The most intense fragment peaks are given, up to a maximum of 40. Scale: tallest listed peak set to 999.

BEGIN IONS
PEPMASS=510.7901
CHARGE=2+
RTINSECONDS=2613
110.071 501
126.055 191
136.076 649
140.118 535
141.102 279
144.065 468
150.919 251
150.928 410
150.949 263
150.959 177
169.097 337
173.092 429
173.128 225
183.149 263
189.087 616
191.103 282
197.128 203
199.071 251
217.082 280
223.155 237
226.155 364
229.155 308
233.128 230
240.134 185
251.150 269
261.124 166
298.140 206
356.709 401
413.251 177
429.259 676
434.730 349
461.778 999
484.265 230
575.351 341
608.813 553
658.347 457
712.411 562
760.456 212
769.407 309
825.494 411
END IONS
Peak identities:
- 760.46: y7
- 429.26: y8^2 +P
- 261.12: b2 +YP
- 233.13: a2
- 136.08: Imm-Y
Proposed peptide: YPAVQKTTL
ID confidence: highly likely, 90%
Lower-ranked matches: nothing close
Chemical formula: C47H77N11O14 | Calculated mass: 1019.5651 Da | Error: +0.5 ppm | Share of listed intensity explained: 14% | Bond coverage: 2 of 8 | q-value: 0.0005 | Residues whose order the peaks leave open: A3-L9

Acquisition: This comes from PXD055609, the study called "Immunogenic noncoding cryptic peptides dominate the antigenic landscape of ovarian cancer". Species of origin: Homo sapiens. The study asks whether HLA class I presents immunogenic cryptic peptides from noncoding genomic regions in ovarian cancer. HLA-I immunopeptidomics combined with RNA sequencing was applied to five metastatic ovarian tumors, and prioritized cryptic peptides were tested for stimulation of autologous CD8+ T cells. Conditions of this sample: clinical group: metastatic ovarian cancer; extract: HLA class I immunopeptidome. Undigested sample; no protease applied. Acquisition details: instrument Orbitrap Eclipse, fragmentation HCD.